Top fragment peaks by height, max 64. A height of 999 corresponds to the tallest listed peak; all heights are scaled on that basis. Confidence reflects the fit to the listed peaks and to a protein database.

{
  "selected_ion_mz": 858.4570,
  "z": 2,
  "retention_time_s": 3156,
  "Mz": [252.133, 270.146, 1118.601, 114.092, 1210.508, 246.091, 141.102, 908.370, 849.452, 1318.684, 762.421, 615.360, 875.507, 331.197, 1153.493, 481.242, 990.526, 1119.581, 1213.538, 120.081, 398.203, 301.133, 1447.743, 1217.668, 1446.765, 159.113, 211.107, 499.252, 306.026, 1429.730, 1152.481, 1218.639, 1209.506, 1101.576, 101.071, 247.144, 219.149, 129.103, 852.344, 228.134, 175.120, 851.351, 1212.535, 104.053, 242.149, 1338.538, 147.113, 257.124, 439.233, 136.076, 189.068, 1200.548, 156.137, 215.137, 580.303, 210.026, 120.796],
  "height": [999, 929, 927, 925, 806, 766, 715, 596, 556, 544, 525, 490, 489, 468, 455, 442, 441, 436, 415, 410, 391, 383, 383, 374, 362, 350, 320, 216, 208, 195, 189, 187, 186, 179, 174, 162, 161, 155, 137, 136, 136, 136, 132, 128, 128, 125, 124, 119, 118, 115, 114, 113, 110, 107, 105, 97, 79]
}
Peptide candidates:
1. [+42.0106]-VQQTVQDLFGRAPSK, 85%
PTMs: acetylation on the N-terminus; Calculated monoisotopic mass: 1714.9002 Da; From protein: Stress-70 protein, mitochondrial (HSPA9, P38646); Protein positions: 395-409; Precursor neutral mass: 1714.899 Da; Stretches of unproven order: V1-Q2, G10-A12, P13-S14
Peak identities:
- 252.133: b2-H2O
- 270.146: b2
- 1118.601: y10
- 114.092: a1
- 849.452: precursor-H2O++
- 762.421: y7
- 615.360: y6
- 875.507: y8
- 331.197: y3
- 481.242: b4-H2O
- 990.526: y9
- 120.081: imm F
- 398.203: b3
- 1217.668: y11
- 1446.765: y13
- 499.252: b4
- 1429.730: y13-NH3
- 1101.576: b9
- 101.071: imm Q
- 129.103: y1-H2O
- 228.134: internal VQ
- 242.149: a2
- 147.113: y1
- 257.124: internal QQ
- 580.303: b5-H2O

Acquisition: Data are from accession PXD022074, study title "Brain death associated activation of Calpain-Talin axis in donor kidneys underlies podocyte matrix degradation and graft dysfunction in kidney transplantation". Organism of origin: Homo sapiens. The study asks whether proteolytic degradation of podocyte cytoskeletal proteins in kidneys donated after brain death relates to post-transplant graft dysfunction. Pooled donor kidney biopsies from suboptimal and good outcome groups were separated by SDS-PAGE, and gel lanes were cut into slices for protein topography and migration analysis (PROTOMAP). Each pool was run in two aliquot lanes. The digesting enzyme was trypsin. Data acquired on Q Exactive HF.